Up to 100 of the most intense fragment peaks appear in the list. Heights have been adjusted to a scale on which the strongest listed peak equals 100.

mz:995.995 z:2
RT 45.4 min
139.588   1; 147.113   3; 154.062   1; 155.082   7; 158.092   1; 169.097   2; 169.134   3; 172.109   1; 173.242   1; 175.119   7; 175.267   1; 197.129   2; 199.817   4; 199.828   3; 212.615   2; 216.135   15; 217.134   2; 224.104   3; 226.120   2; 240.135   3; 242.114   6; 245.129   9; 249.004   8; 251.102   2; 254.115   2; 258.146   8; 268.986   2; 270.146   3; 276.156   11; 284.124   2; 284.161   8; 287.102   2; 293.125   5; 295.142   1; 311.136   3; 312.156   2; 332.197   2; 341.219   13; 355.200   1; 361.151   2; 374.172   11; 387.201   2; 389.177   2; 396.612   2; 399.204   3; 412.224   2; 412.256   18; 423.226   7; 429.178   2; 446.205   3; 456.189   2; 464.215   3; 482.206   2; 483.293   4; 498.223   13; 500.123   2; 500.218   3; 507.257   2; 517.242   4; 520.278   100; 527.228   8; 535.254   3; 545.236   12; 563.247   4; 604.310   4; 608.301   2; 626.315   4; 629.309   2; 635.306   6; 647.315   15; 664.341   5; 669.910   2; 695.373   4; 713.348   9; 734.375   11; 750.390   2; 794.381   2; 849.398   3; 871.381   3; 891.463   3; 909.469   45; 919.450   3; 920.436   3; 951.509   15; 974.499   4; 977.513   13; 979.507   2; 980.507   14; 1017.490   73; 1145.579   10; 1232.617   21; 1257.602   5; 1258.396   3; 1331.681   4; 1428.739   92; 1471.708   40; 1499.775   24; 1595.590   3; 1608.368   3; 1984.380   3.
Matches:
- GPSSYAPVSKPADVDPFEK (confident, 99%)
Elemental formula: C90H135N21O30
Share of listed intensity explained: 68%
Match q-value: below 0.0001
Protein: Cytochrome bd ubiquinol oxidase subunit 1 (cydA, A0A0B7GTI3)
Observed mass: 1989.975 Da
Order taken from the database: G1-P2, S4-Y5
Explained peaks: y1 = 147.113, b2 = 155.082, int. AP = 169.097, int. PV-CO = 169.134, int. PV = 197.129, int. SK = 216.135, int. PF-CO = 217.134, b3-H2O = 224.104, b3 = 242.114, int. PF = 245.129, int. SY = 251.102, y2-H2O = 258.146, y2 = 276.156, int. PAD = 284.124, int. PVS = 284.161, b4-H2O = 311.136, int. VDP = 312.156, int. APVS = 355.200, int. PFE = 374.172, int. PVSK = 412.256, y3 = 423.226, int. PADVD = 498.223, y4 = 520.278, a6 = 535.254, b6-H2O = 545.236, b6 = 563.247, y11-NH3 2+ = 608.301, b13 2+ = 629.309, y5 = 635.306, y6 = 734.375, y14 2+ = 750.390, y7 = 849.398, y8 = 920.436, b10 = 974.499, y9 = 1017.490, y10 = 1145.579, y11 = 1232.617, b13 = 1257.602, y12 = 1331.681, y13 = 1428.739, b15 = 1471.708, y14 = 1499.775

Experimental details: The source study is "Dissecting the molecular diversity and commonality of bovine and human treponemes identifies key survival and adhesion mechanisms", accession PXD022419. The sample: organism: Treponema phagedenis; material: cell pellet. Digestion: trypsin. Acquisition instrument: Q Exactive.